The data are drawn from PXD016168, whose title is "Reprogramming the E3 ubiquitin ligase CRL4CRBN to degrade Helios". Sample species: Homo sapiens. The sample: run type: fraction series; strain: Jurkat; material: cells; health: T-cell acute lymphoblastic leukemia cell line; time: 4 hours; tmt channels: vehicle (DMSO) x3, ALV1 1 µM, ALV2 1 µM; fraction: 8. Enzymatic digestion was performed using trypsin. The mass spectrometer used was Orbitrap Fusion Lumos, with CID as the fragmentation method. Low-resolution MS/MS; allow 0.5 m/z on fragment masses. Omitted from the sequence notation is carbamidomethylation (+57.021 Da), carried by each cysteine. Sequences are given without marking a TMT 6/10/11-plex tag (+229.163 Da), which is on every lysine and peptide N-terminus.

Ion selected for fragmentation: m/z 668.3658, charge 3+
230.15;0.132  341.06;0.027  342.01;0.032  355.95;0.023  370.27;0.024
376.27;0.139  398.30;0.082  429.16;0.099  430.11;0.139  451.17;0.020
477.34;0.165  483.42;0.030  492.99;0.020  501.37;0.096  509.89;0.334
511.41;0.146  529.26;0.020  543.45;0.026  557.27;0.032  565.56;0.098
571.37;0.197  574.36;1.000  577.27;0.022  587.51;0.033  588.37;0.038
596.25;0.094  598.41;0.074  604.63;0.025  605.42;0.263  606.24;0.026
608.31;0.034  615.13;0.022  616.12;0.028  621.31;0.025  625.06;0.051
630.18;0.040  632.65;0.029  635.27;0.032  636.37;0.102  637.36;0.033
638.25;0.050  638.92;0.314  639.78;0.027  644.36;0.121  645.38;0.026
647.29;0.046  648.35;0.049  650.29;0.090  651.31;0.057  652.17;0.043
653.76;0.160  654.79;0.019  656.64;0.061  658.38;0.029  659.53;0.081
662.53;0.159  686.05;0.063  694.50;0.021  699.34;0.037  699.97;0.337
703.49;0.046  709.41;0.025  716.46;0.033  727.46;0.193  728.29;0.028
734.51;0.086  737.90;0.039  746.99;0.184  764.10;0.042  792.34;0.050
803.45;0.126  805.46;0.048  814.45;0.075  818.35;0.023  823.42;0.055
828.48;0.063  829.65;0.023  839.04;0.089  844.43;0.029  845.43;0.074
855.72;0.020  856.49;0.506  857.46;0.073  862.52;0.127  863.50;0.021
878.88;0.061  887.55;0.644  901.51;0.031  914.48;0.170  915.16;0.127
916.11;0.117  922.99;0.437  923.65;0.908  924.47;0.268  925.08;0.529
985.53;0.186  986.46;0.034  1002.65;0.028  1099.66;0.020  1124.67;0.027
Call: PALSEEERQEQTK
Certainty: 0.99
Elemental formula: C79[13C]8H145N21[15N]2O30 | Theoretical neutral mass: 2002.0737 Da | Error: +0.9 ppm | Matched intensity: 47% | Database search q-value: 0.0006 | Protein: UBX domain-containing protein 1 (UBXN1, Q04323) | Protein's organism: Homo sapiens
Assignments:
- a2+, 370.27
- y1+, 376.27
- b2+, 398.30
- b6++, 429.16
- y2+, 477.34
- a3+, 483.42
- y6++, 509.89
- b3+, 511.41
- y7-H2O++, 565.56
- b8++, 571.37
- y7++, 574.36
- y3-NH3+, 588.37
- b4+, 598.41
- y3+, 605.42
- y3+ 13C, 606.24
- y8++, 638.92
- p-H2O+++, 662.53
- b10++, 699.97
- y9++, 703.49
- b5-H2O+, 709.41
- y4-H2O+, 716.46
- b5+, 727.46
- b5+ 13C, 728.29
- y4+, 734.51
- y10++, 746.99
- y11++, 803.45
- b12++, 814.45
- y12++, 839.04
- b6+, 856.49
- b6+ 13C, 857.46
- y5+, 862.52
- y5+ 13C, 863.50
- b7+, 985.53
- b7+ 13C, 986.46